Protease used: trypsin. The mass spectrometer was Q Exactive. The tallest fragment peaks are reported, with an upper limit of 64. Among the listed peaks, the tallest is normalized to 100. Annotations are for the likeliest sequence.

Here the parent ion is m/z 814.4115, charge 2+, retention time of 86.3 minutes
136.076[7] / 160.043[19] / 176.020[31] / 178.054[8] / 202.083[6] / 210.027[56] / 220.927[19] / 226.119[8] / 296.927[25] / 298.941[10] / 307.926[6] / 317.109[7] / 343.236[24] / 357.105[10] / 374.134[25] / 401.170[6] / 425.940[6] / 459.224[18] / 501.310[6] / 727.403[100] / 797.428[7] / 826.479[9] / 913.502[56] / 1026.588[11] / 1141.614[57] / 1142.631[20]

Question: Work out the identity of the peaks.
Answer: 343.24 (y3 +PVK), 501.31 (y5 +GT), 727.40 (y7 +PE), 826.48 (y8 +V), 913.50 (y9 +S), 1026.59 (y10 +I), 1141.61 (y11 +D), 202.08 (b2 +SN), 317.11 (b3 +D), 374.13 (b4 +G), 357.11 (b4-NH3), 401.17 (internal DGID)

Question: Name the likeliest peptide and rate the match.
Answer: SNDGIDISVPEGTPVK
Probability: 99%
Close rivals: none found

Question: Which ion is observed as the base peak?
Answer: Ion: y7. m/z: 727.403. Corresponds to the last 7 residues (PEGTPVK), charge 1+.

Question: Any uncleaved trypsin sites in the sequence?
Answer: No.

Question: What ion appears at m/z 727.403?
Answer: The peak at m/z 727.403 comes from y7, that is, the last 7 residues (PEGTPVK), charge 1+.

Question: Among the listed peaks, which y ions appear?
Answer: y3, y5, y7, y8, y9, y10 and y11.